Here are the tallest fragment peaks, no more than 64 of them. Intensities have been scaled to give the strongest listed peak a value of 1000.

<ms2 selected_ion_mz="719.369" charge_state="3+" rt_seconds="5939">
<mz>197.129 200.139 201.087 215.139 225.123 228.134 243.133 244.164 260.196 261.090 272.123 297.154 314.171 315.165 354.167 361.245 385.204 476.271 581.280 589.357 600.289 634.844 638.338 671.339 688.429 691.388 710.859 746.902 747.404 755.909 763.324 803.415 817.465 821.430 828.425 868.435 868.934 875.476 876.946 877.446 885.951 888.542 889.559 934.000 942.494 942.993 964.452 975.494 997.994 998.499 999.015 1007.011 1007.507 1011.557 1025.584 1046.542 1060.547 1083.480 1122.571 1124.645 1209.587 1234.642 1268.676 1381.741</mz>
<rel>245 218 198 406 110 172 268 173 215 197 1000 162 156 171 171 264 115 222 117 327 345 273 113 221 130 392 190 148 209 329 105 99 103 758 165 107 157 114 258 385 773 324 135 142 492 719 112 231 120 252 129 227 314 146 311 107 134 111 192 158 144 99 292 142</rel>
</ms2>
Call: AAELEMELNEHSLVIDTLK isolated at M+1 (strong)
PTMs: none | Elemental formula: C93H155N23O33S | Calculated mass: 2154.0878 Da | Matched intensity: 71% | Observed mass: 2155.085 Da (M+1 peak) | Order not shown by the fragments: N9-E10, S12-L13, L18-K19
Peak identities: 197.129 (internal TL-H2O) | 200.139 (internal LN-CO) | 201.087 (internal AE) | 215.139 (internal TL) | 225.123 (internal EL-H2O) | 228.134 (internal LN) | 243.133 (internal EL) | 260.196 (y2) | 261.090 (internal EM) | 272.123 (b3) | 314.171 (internal AEL) | 361.245 (y3) | 385.204 (b4) | 476.271 (y4) | 589.357 (y5) | 634.844 (y11²⁺) | 688.429 (y6) | 691.388 (y12²⁺) | 746.902 (y13-H2O²⁺) | 747.404 (y13-NH3²⁺) | 755.909 (y13²⁺) | 821.430 (y14²⁺) | 876.946 (y15-H2O²⁺) | 877.446 (y15-NH3²⁺) | 885.951 (y15²⁺) | 888.542 (y8) | 942.494 (y16²⁺) | 942.993 (y16²⁺ 13C) | 997.994 (y17-H2O²⁺) | 998.499 (y17-NH3²⁺) | 1007.011 (y17²⁺) | 1007.507 (y17²⁺ 13C) | 1025.584 (y9) | 1268.676 (y11)

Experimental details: Origin (species): Cricetulus griseus. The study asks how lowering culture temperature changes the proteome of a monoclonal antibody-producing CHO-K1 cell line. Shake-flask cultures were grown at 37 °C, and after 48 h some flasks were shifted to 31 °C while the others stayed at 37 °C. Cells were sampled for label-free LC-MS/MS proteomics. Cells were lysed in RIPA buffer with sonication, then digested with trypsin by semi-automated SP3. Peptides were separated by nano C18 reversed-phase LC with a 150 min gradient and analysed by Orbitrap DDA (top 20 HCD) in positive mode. Sample conditions: strain: CHO-K1 (monoclonal antibody producing); material: cells; medium: SFM-II; treatment: 37 °C (no shift). The peptides result from digestion with trypsin. Fragment spectra were generated by HCD and measured on Orbitrap Eclipse.